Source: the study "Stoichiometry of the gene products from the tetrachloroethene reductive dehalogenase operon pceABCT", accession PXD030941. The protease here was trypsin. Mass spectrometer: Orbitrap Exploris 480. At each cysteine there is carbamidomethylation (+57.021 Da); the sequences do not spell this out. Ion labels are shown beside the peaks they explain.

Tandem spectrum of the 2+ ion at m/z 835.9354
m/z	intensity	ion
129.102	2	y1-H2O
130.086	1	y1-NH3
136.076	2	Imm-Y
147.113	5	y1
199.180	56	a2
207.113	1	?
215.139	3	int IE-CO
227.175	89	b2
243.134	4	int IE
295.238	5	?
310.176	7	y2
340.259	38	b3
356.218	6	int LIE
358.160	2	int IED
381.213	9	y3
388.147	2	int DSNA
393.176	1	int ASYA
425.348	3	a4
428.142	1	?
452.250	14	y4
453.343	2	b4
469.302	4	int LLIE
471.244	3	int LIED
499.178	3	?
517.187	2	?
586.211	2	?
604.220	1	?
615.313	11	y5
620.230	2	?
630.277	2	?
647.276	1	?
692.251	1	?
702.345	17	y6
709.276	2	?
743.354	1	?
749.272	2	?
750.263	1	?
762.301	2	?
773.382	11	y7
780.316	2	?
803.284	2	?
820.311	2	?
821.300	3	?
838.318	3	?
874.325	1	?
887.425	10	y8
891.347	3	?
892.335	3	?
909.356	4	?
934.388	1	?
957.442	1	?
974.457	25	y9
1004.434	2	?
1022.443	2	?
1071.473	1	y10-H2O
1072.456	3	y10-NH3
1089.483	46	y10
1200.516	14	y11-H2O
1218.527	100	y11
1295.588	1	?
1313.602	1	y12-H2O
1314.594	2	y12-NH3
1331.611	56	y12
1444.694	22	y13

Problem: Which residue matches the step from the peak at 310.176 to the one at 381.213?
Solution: A gap of 71.037 fits alanine (A), residue mass 71.037.

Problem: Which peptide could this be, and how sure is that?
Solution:
  LLLIEDSNASYAAYK 0.99

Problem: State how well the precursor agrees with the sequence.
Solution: A theoretical m/z of 835.9354 puts the error at 0.0 ppm.

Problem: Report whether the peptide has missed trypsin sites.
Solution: No.